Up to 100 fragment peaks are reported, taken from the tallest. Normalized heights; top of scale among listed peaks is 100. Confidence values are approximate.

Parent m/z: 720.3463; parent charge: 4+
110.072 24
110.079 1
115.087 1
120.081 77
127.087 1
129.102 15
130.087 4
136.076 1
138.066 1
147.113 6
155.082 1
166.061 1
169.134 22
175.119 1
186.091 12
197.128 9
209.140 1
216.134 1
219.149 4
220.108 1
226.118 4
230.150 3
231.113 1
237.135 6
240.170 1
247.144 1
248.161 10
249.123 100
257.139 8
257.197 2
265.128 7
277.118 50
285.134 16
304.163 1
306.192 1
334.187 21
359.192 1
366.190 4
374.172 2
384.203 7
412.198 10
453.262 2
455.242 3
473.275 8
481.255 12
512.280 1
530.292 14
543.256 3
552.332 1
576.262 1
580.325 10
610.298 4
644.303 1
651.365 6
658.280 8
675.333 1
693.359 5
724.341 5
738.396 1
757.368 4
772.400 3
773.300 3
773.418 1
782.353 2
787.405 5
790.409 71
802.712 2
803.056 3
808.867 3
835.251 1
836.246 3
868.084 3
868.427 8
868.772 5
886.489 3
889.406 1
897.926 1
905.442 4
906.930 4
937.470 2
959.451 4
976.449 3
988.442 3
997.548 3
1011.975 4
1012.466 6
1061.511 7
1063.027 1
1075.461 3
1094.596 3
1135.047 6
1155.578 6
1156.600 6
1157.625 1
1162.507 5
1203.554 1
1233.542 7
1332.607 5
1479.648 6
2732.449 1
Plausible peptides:
1) FEPVHFVASSSKDERQEDPYGPQTK (confidence 0.99)
Mods: none
Monoisotopic mass: 2877.3570 Da
Intensity explained: 77%
From protein: NF-kappa-B-repressing factor (NKRF, O15226)
Location: 57-81
Species: Homo sapiens
Order not fixed by the main ion series: F1-E2, V4-H5, S9-D13, E14-E17, P22-Q23
Peak annotations:
* 147.113 = y1
* 248.161 = y2
* 473.275 = y4
* 237.135 = y4^2
* 530.292 = y5
* 693.359 = y6
* 790.409 = y7
* 905.442 = y8
* 724.341 = y12^2
* 976.449 = y17^2
* 1011.975 = y18^2
* 1061.511 = y19^2
* 1135.047 = y20^2
* 868.084 = y23^3
* 277.118 = b2
* 374.172 = b3
* 610.298 = b5
* 757.368 = b6
* 1203.554 = b21^2
* 802.712 = b21^3
* 129.102 = y1-H2O
* 130.087 = y1-NH3
* 230.150 = y2-H2O
* 359.192 = y3-NH3
* 512.280 = y5-H2O
* 257.139 = y5-NH3^2
* 772.400 = y7-H2O
* 455.242 = b8-H2O^2
* 249.123 = a2
* 127.087 = int(GP-CO)
* 155.082 = int(GP)
* 169.134 = int(PV-CO)
* 197.128 = int(PV)
* 216.134 = int(SK)
* 219.149 = int(FV-CO)
* 226.118 = int(PQ)
* 247.144 = int(FV)
* 285.134 = int(HF)
* 334.187 = int(PVH)
* 384.203 = int(VHF)
* 481.255 = int(PVHF)
* 543.256 = int(ERQE)
* 580.325 = int(PVHFV)
* 644.303 = int(PYGPQT)
* 651.365 = int(PVHFVA)
* 110.072 = immonium H
* 120.081 = immonium F
* 136.076 = immonium Y

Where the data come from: In terms of species, the sample is from Homo sapiens. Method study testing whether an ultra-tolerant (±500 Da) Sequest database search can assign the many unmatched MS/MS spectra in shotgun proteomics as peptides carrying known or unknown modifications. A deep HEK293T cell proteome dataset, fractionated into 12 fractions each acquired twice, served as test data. Experimental condition: strain: HEK293T; material: cells; method: Q Exactive, data-dependent MS/MS. Proteins were proteolysed with trypsin. Fragmentation: HCD.